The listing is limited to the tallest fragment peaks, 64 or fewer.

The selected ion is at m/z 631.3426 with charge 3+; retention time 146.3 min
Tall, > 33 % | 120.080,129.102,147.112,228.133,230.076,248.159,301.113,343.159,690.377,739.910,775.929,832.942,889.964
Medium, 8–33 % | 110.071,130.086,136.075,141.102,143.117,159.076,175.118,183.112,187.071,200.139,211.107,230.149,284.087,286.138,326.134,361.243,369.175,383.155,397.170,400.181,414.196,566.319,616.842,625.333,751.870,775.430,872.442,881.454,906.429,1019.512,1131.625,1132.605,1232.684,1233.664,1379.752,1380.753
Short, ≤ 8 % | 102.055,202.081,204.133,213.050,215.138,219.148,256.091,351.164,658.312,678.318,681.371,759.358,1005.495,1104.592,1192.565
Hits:
1. INDAVFTGTDRVEIITK	0.99
Chemical formula: C83H138N22O28
Theoretical neutral mass: 1891.0051 Da
Bonds covered: 10 of 16
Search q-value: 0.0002
Protein: non-specific serine/threonine protein kinase (bma-unc-22, A0A0K0JSP5)
Order taken from the database: G8-I14
Peak annotations: 832.942 y15²⁺, 690.377 y12²⁺, 889.964 y16²⁺, 120.080 imm F, 248.159 y2, 230.076 internal-ND, 739.910 y13²⁺, 301.113 internal-NDA, 129.102 y1-H2O, 147.112 y1, 228.133 b2, 775.929 y14²⁺ iso1, 343.159 b3, 775.430 y14²⁺, 130.086 y1-NH3, 1232.684 y11, 211.107 b2-NH3, 397.170 b4-NH3, 616.842 y11²⁺, 187.071 internal-DA, 1380.753 y12 iso1, 286.138 internal-DAV, 1379.752 y12, 159.076 internal-TG, 326.134 b3-NH3, 414.196 b4, 230.149 y2-H2O, 400.181 internal-NDAV, 200.139 a2, 361.243 y3, 1131.625 y10, 566.319 y10²⁺, 625.333 precursor-H2O³⁺, 881.454 y16-NH3²⁺, 202.081 internal-ND-CO, 102.055 imm E, 681.371 y12-H2O²⁺, 215.138 internal-IT

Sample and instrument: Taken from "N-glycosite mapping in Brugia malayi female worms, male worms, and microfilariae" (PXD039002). Sample source (organism): Brugia malayi. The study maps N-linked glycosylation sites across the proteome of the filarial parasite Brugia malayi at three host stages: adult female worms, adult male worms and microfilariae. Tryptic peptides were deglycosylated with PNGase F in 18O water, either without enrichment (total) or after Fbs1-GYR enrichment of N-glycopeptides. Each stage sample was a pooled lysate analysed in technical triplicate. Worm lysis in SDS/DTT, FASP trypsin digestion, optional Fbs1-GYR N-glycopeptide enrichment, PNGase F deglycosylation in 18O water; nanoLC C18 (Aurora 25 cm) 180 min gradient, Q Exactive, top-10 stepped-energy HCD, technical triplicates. Experimental condition: material: whole worms; time: adult male; treatment: PNGase F deglycosylation in 18O water; extract: total tryptic peptides (no enrichment). The digestion used trypsin. The instrument used was Q Exactive.